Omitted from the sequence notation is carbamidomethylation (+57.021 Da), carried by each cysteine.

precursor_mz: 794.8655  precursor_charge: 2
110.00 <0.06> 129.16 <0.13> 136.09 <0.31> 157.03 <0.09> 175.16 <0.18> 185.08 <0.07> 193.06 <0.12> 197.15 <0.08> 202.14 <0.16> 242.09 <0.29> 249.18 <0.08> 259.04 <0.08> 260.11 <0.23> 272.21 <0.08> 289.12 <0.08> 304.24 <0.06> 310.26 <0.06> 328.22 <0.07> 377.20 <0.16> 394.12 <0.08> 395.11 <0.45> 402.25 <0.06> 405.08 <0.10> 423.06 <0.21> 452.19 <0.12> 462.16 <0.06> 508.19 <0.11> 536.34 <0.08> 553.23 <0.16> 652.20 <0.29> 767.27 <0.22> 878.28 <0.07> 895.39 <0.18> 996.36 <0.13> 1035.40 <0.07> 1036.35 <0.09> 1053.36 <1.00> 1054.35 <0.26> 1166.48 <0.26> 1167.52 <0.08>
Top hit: N[+0.9840]SGYIGTQDVTYNR (confidence 40%); other (confidence 60%)
Explained peaks: 136.09 immonium Y, 157.03 y1-H2O, 175.16 y1, 185.08 b2-H2O, 242.09 b3-H2O, 260.11 b3, 289.12 y2, 395.11 a4, 405.08 b4-H2O, 423.06 b4, 452.19 y3, 508.19 a5, 553.23 y4, 652.20 y5, 767.27 y6, 878.28 y7-NH3, 895.39 y7, 996.36 y8, 1035.40 y9-H2O, 1036.35 b10, 1053.36 y9, 1054.35 y9 13C, 1166.48 y10, 1167.52 y10 13C

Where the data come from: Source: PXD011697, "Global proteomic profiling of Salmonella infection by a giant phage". Sample from Salmonella phage SPN3US. The sample: material: cells; medium: M9CA medium with glucose. Enzyme: trypsin. Acquisition instrument: Orbitrap Fusion Lumos. MS2 resolution: low (0.5 m/z tolerance).